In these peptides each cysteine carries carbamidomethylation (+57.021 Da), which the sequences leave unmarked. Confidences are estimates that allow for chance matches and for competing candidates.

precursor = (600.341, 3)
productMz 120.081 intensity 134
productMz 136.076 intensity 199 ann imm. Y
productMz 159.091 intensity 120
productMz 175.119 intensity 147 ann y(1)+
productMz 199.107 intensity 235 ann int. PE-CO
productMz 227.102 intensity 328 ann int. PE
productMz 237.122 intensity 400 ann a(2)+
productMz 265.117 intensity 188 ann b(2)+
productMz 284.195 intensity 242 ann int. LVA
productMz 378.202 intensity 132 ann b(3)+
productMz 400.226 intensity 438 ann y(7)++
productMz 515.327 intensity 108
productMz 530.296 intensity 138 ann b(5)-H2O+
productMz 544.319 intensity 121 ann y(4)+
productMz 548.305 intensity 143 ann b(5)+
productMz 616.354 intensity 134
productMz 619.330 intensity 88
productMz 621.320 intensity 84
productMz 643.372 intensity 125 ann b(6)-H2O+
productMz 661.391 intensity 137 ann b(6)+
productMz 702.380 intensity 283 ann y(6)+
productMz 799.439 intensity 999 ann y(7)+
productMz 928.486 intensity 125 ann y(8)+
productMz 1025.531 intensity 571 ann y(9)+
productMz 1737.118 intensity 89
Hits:
  TYLVALIPEPSAQQLR: 0.99
Mods: none; Formula: C82H135N21O24; Calculated monoisotopic mass: 1797.9989 Da; Share of listed intensity explained: 87%; Protein: Apolipoprotein B-100 (APOB, P04114); Taxon: Homo sapiens; Precursor neutral mass: 1798.001 Da

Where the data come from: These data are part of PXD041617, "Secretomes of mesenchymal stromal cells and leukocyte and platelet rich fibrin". Sample origin: Homo sapiens. Recorded for this sample: material: L-PRF conditioned medium; extract: conditioned medium, 3 kDa ultrafiltration. Digestion of the proteins employed trypsin. Recorded with HCD fragmentation (instrument: LTQ Orbitrap Elite).